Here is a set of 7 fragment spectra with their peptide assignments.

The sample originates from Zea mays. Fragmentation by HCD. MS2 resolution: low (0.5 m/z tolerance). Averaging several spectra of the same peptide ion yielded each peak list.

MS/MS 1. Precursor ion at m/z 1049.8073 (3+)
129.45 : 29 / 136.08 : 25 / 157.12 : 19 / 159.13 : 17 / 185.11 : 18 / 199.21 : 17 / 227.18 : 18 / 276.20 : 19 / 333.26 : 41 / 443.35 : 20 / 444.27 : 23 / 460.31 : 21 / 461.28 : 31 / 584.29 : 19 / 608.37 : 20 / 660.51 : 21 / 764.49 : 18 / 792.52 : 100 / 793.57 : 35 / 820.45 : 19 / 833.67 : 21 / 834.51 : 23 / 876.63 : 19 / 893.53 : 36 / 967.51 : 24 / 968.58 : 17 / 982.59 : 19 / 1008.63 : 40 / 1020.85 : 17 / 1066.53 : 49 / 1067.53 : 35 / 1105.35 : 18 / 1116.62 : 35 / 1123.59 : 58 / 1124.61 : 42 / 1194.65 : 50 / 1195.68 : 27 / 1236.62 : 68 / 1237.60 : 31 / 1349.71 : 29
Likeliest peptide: LFFHDC(+57.02)FVQ(+0.98)GC(+57.02)DASLLLDDTPSFQGEK
Confidence: 0.99
Also possible: none close
Modified residues: carbamidomethylation on C6, deamidation on Q9 and carbamidomethylation on C11
Bond coverage: 15 of 26
Order not fixed by the main ion series: L1-D5, Q9-D12, A13-L15, P21-S22, E26-K27
Ions assigned: y2 = 276.20 | y3 = 333.26 | y4-H2O = 443.35 | y4-NH3 = 444.27 | y4 = 461.28 | y5 = 608.37 | b5 = 660.51 | b12++ = 764.49 | y7 = 792.52 | y7 M+1 = 793.57 | b6 = 820.45 | b14-H2O++ = 834.51 | y8 = 893.53 | b7 = 967.51 | b7 M+1 = 968.58 | y9 = 1008.63 | b8 = 1066.53 | b8 M+1 = 1067.53 | y10 = 1123.59 | y10 M+1 = 1124.61 | y11 = 1236.62 | y11 M+1 = 1237.60 | y12 = 1349.71

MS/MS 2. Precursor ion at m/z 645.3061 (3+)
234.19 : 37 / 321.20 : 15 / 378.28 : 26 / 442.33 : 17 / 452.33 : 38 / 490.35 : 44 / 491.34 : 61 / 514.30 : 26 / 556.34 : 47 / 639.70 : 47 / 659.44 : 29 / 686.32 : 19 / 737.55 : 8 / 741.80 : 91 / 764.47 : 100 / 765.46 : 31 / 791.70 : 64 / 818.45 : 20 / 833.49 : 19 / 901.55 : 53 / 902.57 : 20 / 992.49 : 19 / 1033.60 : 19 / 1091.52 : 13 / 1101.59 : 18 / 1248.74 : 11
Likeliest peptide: NTHVYAFAEHGTDLGSSK
Confidence: 0.99
Also possible: none close
Modified residues: none
Bond coverage: 10 of 17
Order not fixed by the main ion series: N1-H3, Y5-A6, A8-E9, G11-D13, S17-K18
Ions assigned: y2 = 234.19 | y3 = 321.20 | y4 = 378.28 | y9-H2O++ = 442.33 | b4 = 452.33 | y5 = 491.34 | precursor-H2O+++ = 639.70 | b6 = 686.32 | y14++ = 741.80 | y8 = 764.47 | y8 M+1 = 765.46 | y15++ = 791.70 | b7 = 833.49 | y9 = 901.55 | y9 M+1 = 902.57 | b9 = 1033.60 | y11 = 1101.59 | y12 = 1248.74

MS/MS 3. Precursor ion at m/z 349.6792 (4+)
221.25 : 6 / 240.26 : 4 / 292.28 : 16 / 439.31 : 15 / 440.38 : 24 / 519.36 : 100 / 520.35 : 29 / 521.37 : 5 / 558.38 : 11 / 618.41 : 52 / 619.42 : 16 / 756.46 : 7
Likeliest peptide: MAHTTVHVWTGR
Confidence: 0.90
Also possible: none close
Modified residues: none
Bond coverage: 3 of 11
Order not fixed by the main ion series: M1-T4, T5-H7, W9-R12
Ions assigned: b4++ = 221.25 | b8++ = 439.31 | y4 = 519.36 | y4 M+1 = 520.35 | y5 = 618.41 | y5 M+1 = 619.42

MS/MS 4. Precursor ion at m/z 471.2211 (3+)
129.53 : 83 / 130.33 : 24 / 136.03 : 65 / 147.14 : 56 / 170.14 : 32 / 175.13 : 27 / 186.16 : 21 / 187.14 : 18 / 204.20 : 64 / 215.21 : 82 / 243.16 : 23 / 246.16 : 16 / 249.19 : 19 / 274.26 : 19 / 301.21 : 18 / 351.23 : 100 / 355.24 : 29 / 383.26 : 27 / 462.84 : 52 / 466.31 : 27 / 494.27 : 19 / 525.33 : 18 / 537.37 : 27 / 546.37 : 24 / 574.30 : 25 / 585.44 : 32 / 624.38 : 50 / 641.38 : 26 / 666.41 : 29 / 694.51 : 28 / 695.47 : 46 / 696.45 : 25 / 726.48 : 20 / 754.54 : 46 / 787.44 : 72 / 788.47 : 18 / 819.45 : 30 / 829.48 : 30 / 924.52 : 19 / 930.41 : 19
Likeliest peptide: LESSAHYSADFGK
Confidence: 0.99
Also possible: none close
Modified residues: none
Bond coverage: 9 of 12
Order not fixed by the main ion series: L1-E2, S3-A5
Ions assigned: imm. Y = 136.03 | y1 = 147.14 | y2-H2O = 186.16 | y2 = 204.20 | a2 = 215.21 | b2 = 243.16 | y3 = 351.23 | y8++ = 462.84 | y4 = 466.31 | y5 = 537.37 | y11++ = 585.44 | y6 = 624.38 | y7 = 787.44 | y8 = 924.52

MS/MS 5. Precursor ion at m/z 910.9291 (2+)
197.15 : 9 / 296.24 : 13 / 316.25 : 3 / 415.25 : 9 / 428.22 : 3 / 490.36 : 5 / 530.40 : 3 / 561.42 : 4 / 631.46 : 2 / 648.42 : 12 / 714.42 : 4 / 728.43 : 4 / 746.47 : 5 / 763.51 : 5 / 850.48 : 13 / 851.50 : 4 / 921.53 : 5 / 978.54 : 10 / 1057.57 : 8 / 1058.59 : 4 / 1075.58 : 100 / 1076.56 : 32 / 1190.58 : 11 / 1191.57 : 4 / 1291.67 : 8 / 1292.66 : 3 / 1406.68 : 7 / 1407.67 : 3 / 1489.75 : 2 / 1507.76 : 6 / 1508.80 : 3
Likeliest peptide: LTVTDTDPGASDSAQGGTK
Confidence: 0.99
Also possible: none close
Modified residues: none
Bond coverage: 12 of 18
Order not fixed by the main ion series: L1-V3, Q15-K19
Ions assigned: b2-H2O = 197.15 | b3-H2O = 296.24 | b4 = 415.25 | y5 = 490.36 | b5 = 530.40 | y6 = 561.42 | y7 = 648.42 | b7-H2O = 728.43 | b7 = 746.47 | y8 = 763.51 | y9 = 850.48 | y9 M+1 = 851.50 | y10 = 921.53 | y11 = 978.54 | y12-H2O = 1057.57 | y12 = 1075.58 | y12 M+1 = 1076.56 | y13 = 1190.58 | y13 M+1 = 1191.57 | y14 = 1291.67 | y14 M+1 = 1292.66 | y15 = 1406.68 | y15 M+1 = 1407.67 | y16-H2O = 1489.75 | y16 = 1507.76 | y16 M+1 = 1508.80

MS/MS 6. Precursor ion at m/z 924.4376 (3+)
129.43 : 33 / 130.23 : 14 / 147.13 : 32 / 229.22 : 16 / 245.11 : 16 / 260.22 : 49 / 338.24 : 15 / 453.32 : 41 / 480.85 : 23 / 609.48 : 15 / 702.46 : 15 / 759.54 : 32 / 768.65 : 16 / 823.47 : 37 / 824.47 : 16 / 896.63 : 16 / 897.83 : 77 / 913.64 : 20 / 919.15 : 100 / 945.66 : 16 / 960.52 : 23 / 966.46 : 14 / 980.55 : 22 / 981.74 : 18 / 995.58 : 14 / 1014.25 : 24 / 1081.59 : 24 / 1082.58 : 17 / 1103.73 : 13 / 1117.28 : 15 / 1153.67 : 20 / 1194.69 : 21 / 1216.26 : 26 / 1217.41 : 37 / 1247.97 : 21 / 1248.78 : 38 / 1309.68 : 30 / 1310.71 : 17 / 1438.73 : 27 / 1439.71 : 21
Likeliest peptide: QLLDFQHDTIDEVGAEHGPFM(+15.99)DLK
Confidence: 0.90
Also possible: none close
Modified residues: oxidation on M21
Bond coverage: 7 of 23
Order not fixed by the main ion series: Q1-Q6, D8-V13, G14-E16, G18-D22
Ions assigned: y1 = 147.13 | y2 = 260.22 | b3-NH3 = 338.24 | b4-NH3 = 453.32 | y8++ = 480.85 | y11++ = 609.48 | y7 = 823.47 | y7 M+1 = 824.47 | y17++ = 945.66 | y8 = 960.52 | b8-NH3 = 980.55 | y18++ = 1014.25 | b9-NH3 = 1081.59 | b9-NH3 M+1 = 1082.58 | b10-NH3 = 1194.69 | y11 = 1217.41 | b11-NH3 = 1309.68 | b11-NH3 M+1 = 1310.71

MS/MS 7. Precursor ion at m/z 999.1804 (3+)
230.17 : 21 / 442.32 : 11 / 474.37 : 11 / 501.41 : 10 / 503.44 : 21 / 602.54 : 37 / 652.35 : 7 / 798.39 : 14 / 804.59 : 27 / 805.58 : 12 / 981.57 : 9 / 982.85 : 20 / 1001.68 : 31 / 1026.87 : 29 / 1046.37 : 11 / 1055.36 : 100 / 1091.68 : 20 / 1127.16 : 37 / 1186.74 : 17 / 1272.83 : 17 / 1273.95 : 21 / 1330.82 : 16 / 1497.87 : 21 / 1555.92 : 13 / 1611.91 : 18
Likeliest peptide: MTVTQLAAAGSAGGPAGGPAGSGGAPVSDVSLRK
Confidence: 0.90
Also possible: none close
Modified residues: none
Bond coverage: 8 of 33
Order not fixed by the main ion series: M1-A9, S11-A16, P19-G21, S22-V27, S28-D29, S31-K34
Ions assigned: y4 = 503.44 | y5 = 602.54 | b19++ or b8-H2O = 798.39 | y7 = 804.59 | y7 M+1 = 805.58 | y24++ = 1026.87 | y25-H2O++ = 1046.37 | y25++ = 1055.36 | y13 = 1272.83 | y16 = 1497.87 | y18 = 1611.91